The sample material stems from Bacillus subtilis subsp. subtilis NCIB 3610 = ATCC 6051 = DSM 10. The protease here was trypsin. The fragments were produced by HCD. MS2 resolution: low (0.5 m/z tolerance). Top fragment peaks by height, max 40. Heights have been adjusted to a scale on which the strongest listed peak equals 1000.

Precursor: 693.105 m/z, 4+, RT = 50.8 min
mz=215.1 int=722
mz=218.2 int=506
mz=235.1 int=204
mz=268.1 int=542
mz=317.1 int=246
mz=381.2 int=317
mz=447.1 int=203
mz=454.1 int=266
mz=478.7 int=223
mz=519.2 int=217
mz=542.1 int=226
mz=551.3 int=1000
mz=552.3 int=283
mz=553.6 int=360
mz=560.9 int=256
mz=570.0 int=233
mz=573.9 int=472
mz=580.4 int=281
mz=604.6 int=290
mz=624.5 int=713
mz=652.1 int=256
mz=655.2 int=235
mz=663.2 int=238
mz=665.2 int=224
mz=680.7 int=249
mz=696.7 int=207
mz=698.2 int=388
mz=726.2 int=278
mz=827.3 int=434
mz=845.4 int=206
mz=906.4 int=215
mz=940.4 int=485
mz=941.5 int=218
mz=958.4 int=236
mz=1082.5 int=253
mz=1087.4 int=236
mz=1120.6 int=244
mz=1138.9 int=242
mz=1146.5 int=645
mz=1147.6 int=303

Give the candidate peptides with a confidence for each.
LTALGEHFAPTLSALTGDEM(ox)FPHVAK 0.99

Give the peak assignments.
551.3 (y5) | 215.1 (b2) | 624.5 (y11++) | 1146.5 (y10) | 268.1 (b3-H2O) | 218.2 (y2) | 940.4 (b9) | 573.9 (y10++) | 827.3 (y7-H2O) | 698.2 (y6) | 381.2 (b4-H2O) | 1147.6 (y10 13C) | 552.3 (y5 13C) | 454.1 (y4) | 680.7 (y12++) | 317.1 (y3) | 1120.6 (b11-H2O) | 570.0 (b11++) | 941.5 (b9 13C) | 519.2 (b10++) | 906.4 (y17-H2O++) | 845.4 (y7)

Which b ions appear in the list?
b2, b9, b10 and b11.

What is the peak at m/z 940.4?
The ion b9 gives the peak at m/z 940.4; it corresponds to the first 9 residues (LTALGEHFA), charge 1+.